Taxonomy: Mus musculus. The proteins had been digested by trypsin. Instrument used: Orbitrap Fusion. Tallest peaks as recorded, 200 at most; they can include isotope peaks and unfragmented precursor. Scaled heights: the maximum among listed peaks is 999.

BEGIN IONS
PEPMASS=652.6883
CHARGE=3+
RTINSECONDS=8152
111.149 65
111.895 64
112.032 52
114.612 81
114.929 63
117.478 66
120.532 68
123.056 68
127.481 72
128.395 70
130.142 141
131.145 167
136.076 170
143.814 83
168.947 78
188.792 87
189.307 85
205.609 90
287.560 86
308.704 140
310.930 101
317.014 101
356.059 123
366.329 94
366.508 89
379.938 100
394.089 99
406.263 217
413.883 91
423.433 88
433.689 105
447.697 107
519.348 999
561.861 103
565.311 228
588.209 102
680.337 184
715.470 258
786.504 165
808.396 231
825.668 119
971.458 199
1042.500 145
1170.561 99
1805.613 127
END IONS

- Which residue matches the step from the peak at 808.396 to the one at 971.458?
  Subtraction gives 163.062, which matches the residue mass of tyrosine (Y) (163.063).

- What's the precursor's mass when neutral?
  Mass (neutral) 1955.043 Da, computed as (m/z − 1.00728) × 3.

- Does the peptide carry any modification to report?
  Yes. Modification list: a TMTpro tag on the N-terminus.

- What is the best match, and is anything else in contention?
  [TMTpro]-TLPVAQAYQDNLYR
Confidence: 0.99

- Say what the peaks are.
  130.142,reporter ion
131.145,reporter ion
136.076,imm. Y
406.263,b1
519.348,b2
565.311,y4
680.337,y5
715.470,b4
786.504,b5
808.396,y6
971.458,y7
1042.500,y8
1170.561,y9

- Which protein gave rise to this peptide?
  Protein TANC2 (Tanc2, A2A690), residues 1956 to 1969.

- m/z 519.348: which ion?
  m/z 519.348 represents b2, namely the first 2 residues (TL), charge 1+.